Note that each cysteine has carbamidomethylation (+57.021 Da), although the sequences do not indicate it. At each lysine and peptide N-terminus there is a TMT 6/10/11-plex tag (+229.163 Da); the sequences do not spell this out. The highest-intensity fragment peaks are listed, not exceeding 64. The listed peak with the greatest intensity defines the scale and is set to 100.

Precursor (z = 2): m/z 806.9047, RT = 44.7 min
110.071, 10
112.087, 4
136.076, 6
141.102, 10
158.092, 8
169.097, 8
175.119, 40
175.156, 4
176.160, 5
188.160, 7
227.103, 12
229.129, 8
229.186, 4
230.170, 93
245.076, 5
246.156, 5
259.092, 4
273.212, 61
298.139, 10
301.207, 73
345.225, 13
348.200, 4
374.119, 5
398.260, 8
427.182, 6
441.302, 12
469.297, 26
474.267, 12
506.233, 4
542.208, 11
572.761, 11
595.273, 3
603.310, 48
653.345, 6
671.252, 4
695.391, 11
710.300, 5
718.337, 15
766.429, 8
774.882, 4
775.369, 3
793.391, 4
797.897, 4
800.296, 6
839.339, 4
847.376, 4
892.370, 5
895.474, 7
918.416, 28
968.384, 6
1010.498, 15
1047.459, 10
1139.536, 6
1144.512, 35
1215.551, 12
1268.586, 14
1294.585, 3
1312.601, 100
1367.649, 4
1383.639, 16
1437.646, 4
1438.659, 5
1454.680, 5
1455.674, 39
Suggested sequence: APAPEAEDEEVAR (firm)
Chemical formula: C65[13C]4H110N17[15N]O26 | Error: +0.3 ppm | Taxon: Homo sapiens | Observed mass: 1611.795 Da | Stretches of unproven order: none
Peaks accounted for: 1312.601 = y12, 230.170 = cleaved tag, 301.207 = b1, 273.212 = a1, 603.310 = y5, 175.119 = y1, 1144.512 = y10, 918.416 = y8, 469.297 = b3, 1010.498 = b8, 718.337 = y6, 1268.586 = b10, 345.225 = y3, 474.267 = y4, 1215.551 = y11, 441.302 = a3, 227.103 = int. PE, 695.391 = b5, 572.761 = y10^2, 542.208 = int. PEAED, 1047.459 = y9, 141.102 = int. PA-CO, 298.139 = int. APE, 158.092 = y1-NH3, 766.429 = b6, 169.097 = int. PA, 398.260 = b2, 229.129 = y2-NH3, 895.474 = b7, 427.182 = int. PEAE, 1139.536 = b9, 374.119 = int. EDE, 245.076 = int. ED, 246.156 = y2, 112.087 = imm R-NH3, 847.376 = y7, 671.252 = int. PEAEDE, 1367.649 = b11, 259.092 = int. EE, 797.897 = p-H2O^2, 595.273 = int. PAPEAE, 1294.585 = y12-H2O

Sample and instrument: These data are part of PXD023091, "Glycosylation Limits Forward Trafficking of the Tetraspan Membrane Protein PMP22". The sample under study is from Homo sapiens. Experimental condition: strain: HEK293; material: cell lysate; treatment: anti-myc co-immunoprecipitation (PMP22 bait); extract: anti-myc immunoprecipitate; method: TMT 6-plex, MudPIT LC-MS/MS. Proteins were proteolysed with trypsin. How were the ions fragmented? By HCD.